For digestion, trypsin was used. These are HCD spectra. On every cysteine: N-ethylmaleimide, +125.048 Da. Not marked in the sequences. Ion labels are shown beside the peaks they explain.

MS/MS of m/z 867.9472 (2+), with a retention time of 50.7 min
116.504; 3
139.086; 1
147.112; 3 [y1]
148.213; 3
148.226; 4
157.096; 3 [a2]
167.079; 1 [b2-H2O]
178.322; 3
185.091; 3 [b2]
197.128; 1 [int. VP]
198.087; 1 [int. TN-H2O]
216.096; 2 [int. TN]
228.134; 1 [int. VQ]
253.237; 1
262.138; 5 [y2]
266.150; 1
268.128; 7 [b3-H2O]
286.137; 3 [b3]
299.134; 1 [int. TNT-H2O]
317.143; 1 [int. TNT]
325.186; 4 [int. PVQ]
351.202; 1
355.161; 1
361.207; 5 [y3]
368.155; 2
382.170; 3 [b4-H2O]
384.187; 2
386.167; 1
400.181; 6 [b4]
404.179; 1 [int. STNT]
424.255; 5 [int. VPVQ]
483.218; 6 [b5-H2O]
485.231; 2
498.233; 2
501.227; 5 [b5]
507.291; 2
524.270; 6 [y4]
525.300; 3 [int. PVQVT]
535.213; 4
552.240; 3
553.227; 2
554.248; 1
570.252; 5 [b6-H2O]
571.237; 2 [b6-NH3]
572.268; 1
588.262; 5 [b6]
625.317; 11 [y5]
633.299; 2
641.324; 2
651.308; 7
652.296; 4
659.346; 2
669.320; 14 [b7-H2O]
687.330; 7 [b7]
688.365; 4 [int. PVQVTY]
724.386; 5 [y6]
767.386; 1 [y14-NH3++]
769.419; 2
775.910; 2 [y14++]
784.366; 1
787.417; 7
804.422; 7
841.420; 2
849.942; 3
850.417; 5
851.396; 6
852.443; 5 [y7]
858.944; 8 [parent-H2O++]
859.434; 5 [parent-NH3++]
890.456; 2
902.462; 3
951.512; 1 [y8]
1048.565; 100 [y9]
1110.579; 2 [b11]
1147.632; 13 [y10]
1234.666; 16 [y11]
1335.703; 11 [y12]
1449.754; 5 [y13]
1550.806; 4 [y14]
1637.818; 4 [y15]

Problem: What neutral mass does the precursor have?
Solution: Evaluating 2 × (m/z − 1.00728) gives 1733.880 Da.

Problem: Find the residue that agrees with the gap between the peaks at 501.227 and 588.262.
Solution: The gap comes to 87.035. The residue that fits is serine (S), residue mass 87.032.

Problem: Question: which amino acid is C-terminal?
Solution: K, that is, lysine.

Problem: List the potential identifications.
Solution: PSTNTSVPVQVTYVDK (prob. 0.99)

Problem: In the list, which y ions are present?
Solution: y1, y2, y3, y4, y5, y6, y7, y8, y9, y10, y11, y12, y13, y14 and y15.